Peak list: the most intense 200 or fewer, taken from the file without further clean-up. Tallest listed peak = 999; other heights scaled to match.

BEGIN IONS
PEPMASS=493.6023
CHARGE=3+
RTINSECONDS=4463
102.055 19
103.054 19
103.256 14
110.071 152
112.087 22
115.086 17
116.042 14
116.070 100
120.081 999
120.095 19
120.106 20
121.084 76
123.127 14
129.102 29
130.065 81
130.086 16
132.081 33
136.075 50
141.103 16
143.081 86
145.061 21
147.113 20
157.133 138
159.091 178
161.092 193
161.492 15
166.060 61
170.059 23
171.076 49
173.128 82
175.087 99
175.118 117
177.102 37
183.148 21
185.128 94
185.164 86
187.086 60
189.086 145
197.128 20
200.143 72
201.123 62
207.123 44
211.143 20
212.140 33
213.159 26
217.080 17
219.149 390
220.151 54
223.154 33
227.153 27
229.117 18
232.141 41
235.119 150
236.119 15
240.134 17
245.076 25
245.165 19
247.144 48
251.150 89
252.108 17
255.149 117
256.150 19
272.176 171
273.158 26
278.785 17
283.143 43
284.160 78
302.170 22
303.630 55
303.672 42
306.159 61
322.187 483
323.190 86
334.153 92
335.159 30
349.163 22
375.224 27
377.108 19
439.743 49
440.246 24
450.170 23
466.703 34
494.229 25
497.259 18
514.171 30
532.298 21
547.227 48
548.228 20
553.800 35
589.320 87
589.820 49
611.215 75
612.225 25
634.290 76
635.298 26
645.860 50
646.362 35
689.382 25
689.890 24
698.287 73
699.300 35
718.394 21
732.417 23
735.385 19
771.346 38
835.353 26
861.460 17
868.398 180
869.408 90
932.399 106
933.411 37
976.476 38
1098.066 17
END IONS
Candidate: TSIAKAIAESM[+15.9949]GRK, probability 90%
PTMs: oxidation on M11 | Formula: C61H111N19O21S | Theoretical neutral mass: 1477.7923 Da | Error: -4.9 ppm | Matched intensity: 13% | Backbone bonds with an ion: 6 of 13 | Protein match: Lon protease homolog 2, peroxisomal (lonp-2, Q9XW87) | Residues: 343-356 | Organism: Caenorhabditis elegans
Ion assignments:
ion	m/z
y1	147.11
y10++	553.80
y11++	589.32
y12++	645.86
y13++	689.38
b2	189.09
b3	302.17
b5++	251.15
y1-H2O	129.10
y1-NH3	130.09
b2-H2O	171.08
b3-H2O	284.16
a2	161.09
E immonium	102.06
R-NH3 immonium	112.09
y11++ iso1	589.82
y12++ iso1	646.36
y13++ iso1	689.89

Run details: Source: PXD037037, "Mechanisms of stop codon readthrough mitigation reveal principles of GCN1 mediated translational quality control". The study's record names Caenorhabditis elegans and Homo sapiens. Digested with trypsin. MS instrument: Q Exactive HF | fragmentation: HCD.